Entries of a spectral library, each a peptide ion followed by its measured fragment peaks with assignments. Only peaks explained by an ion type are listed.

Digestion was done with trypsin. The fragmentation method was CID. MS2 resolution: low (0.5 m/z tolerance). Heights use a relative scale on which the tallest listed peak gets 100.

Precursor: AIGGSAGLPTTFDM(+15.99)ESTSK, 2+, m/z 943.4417
609.45 24 b8-H2O
610.36 7 b8-H2O+i
627.50 7 b8
681.45 7 y6-NH3
698.46 9 y6
813.39 6 y7
851.59 17 y17(2+)
960.51 14 y8
1044.61 4 y9-NH3
1061.56 6 y9
1073.70 4 b12
1242.62 8 y11-NH3
1259.69 100 y11
1260.59 57 y11+i
1372.83 9 y12
1373.73 7 y12+i
Confidence: confident

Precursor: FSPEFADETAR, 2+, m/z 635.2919
347.33 1 y3
476.43 2 y4
518.47 100 y9(2+)
591.45 3 y5
626.56 16 precursor-H2O(2+)
662.27 5 y6
679.41 2 b6
809.49 3 y7
810.51 1 y7+i
1035.50 6 y9
1036.60 2 y9+i
Confidence: confident